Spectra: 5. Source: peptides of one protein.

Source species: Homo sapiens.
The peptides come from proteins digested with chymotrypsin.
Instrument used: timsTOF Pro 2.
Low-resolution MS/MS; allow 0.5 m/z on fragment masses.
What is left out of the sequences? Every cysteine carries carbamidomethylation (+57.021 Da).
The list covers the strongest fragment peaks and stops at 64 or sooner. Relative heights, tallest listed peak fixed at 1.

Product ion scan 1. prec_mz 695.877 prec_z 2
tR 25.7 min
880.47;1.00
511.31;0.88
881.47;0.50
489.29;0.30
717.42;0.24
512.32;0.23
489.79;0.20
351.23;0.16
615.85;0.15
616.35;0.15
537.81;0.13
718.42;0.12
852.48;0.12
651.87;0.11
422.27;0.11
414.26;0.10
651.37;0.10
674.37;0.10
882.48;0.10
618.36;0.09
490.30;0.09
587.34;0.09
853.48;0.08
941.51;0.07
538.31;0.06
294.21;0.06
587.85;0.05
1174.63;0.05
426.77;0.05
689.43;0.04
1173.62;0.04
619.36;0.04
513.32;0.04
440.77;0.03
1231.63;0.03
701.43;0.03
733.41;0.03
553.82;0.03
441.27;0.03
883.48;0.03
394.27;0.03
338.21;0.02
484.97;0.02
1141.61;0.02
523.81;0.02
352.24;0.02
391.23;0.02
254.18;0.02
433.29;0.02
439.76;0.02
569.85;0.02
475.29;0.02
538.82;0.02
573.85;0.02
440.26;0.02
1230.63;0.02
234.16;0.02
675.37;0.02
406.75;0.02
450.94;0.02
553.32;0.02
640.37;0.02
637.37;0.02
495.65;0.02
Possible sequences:
#1 FSRVQVYPPVGAA, probability 99%
Peak identities: 391.23 -> b3; 414.26 -> y5; 489.29 -> b8++; 490.30 -> b4; 511.31 -> y6; 512.32 -> y6 13C; 537.81 -> b9++; 587.34 -> b10++; 615.85 -> b11++; 618.36 -> b5; 619.36 -> b5 13C; 651.37 -> b12++; 674.37 -> y7; 675.37 -> y7 13C; 689.43 -> a6; 717.42 -> b6; 718.42 -> b6 13C; 852.48 -> a7; 880.47 -> b7; 881.47 -> b7 13C; 1173.62 -> b10; 1230.63 -> b11

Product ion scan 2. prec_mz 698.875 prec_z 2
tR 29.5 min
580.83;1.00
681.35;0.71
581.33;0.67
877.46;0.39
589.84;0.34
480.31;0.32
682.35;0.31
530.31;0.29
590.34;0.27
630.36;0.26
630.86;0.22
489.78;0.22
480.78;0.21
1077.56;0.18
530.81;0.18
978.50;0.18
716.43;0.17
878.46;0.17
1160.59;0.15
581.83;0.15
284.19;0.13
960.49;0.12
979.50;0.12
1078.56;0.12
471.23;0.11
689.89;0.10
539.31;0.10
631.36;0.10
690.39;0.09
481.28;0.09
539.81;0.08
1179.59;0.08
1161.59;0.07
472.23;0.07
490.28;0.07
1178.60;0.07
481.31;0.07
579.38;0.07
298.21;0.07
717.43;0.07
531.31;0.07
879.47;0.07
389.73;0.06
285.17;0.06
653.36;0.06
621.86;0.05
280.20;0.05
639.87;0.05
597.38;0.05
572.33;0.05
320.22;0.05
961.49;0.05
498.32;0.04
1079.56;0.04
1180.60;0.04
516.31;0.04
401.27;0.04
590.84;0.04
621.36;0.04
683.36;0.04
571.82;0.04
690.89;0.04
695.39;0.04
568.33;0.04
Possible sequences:
#1 FHGEPIPVTVTVT, probability 99%
Peak identities: 285.17 -> b2; 320.22 -> y3; 401.27 -> y4-H2O; 471.23 -> b4; 489.78 -> b9++; 539.31 -> b10++; 568.33 -> b5; 589.84 -> b11++; 653.36 -> a6; 681.35 -> b6; 682.35 -> b6 13C; 689.89 -> precursor-H2O++; 716.43 -> y7; 717.43 -> y7 13C; 877.46 -> b8; 878.46 -> b8 13C; 960.49 -> b9-H2O; 978.50 -> b9; 979.50 -> b9 13C; 1077.56 -> b10; 1078.56 -> b10 13C; 1160.59 -> b11-H2O; 1161.59 -> b11-H2O 13C; 1178.60 -> b11

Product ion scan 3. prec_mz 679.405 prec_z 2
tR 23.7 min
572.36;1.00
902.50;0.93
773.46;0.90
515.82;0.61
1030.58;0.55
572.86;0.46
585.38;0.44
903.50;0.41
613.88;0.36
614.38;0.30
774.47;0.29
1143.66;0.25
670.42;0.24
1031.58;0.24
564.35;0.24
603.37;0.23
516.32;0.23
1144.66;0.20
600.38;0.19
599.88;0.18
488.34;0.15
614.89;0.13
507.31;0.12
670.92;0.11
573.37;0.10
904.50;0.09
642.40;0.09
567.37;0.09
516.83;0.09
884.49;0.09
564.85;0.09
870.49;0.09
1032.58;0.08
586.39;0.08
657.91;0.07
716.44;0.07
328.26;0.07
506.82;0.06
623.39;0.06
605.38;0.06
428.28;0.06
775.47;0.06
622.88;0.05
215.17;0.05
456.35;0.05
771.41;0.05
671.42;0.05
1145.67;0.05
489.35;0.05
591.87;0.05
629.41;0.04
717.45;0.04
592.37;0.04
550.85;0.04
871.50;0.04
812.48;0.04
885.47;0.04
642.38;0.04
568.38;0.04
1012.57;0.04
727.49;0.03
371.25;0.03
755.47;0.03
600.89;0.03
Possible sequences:
#1 TIIKEGIDRTVL, probability 99%
Peak identities: 215.17 -> b2; 328.26 -> b3; 428.28 -> a4; 456.35 -> b4; 488.34 -> y4; 489.35 -> y4 13C; 515.82 -> y9++; 564.35 -> b10++; 567.37 -> b5-H2O; 572.36 -> y10++; 585.38 -> b5; 603.37 -> y5; 613.88 -> b11++; 642.40 -> b6; 670.42 -> precursor-H2O++; 716.44 -> y6; 727.49 -> a7; 773.46 -> y7; 774.47 -> y7 13C; 870.49 -> b8; 871.50 -> b8 13C; 884.49 -> y8-H2O; 902.50 -> y8; 903.50 -> y8 13C; 1012.57 -> y9-H2O; 1030.58 -> y9; 1031.58 -> y9 13C; 1143.66 -> y10; 1144.66 -> y10 13C

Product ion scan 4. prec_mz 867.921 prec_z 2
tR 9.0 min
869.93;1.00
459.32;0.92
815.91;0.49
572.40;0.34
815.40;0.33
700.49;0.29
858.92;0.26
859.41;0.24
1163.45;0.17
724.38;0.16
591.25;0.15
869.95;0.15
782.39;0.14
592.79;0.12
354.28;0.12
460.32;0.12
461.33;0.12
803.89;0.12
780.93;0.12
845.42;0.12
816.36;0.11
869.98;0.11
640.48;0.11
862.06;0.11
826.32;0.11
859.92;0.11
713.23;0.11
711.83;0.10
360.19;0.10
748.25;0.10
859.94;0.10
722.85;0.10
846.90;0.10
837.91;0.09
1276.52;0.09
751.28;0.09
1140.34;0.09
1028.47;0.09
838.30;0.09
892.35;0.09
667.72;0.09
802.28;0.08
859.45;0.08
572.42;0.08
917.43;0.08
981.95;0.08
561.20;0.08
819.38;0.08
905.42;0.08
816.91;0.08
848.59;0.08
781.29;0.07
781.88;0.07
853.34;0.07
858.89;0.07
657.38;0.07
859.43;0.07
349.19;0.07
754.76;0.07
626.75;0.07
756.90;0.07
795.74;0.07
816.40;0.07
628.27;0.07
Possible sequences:
#1 ATDSTDAEEDKIPKKS, probability 99%
Peak identities: 459.32 -> y4; 460.32 -> y4 13C; 572.40 -> y5; 591.25 -> b6; 700.49 -> y6; 724.38 -> y13++; 815.40 -> y7 or b15++; 858.92 -> precursor-H2O++; 892.35 -> a9; 1163.45 -> b11; 1276.52 -> b12

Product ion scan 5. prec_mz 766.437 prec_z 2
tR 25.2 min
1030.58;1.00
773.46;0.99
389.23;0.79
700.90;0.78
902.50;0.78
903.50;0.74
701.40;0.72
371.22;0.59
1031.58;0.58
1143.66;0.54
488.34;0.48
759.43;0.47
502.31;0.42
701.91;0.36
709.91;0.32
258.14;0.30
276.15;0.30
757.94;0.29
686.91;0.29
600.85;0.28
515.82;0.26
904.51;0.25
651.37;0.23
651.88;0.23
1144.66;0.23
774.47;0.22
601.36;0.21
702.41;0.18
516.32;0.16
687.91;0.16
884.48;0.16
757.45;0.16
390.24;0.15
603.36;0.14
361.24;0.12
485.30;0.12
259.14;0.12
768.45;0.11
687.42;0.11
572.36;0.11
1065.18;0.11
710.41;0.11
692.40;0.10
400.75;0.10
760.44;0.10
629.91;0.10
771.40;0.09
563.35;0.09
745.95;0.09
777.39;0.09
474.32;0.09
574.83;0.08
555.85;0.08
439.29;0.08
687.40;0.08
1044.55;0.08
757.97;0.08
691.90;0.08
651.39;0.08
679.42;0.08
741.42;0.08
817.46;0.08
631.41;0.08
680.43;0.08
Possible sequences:
#1 SSTIIKEGIDRTVL, probability 99%
Peak identities: 258.14 -> b3-H2O; 276.15 -> b3; 361.24 -> a4; 371.22 -> b4-H2O; 389.23 -> b4; 390.24 -> b4 13C; 474.32 -> a5; 488.34 -> y4; 502.31 -> b5; 515.82 -> y9++; 572.36 -> y10++; 600.85 -> b11++; 603.36 -> y5; 651.37 -> b12++; 679.42 -> y12++; 700.90 -> b13++; 741.42 -> b7-H2O; 757.45 -> precursor-H2O++; 759.43 -> b7; 760.44 -> b7 13C; 773.46 -> y7; 774.47 -> y7 13C; 884.48 -> y8-H2O; 902.50 -> y8; 1030.58 -> y9; 1031.58 -> y9 13C; 1044.55 -> b10; 1143.66 -> y10; 1144.66 -> y10 13C

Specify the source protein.
S-arrestin (SAG, P10523).

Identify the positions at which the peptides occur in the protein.
FSRVQVYPPVGAA (89-101), ATDSTDAEEDKIPKKS (157-172), FHGEPIPVTVTVT (219-231), SSTIIKEGIDRTVL (312-325), TIIKEGIDRTVL (314-325).

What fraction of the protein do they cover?
The coverage comes to 56 of 405 residues, or 14%.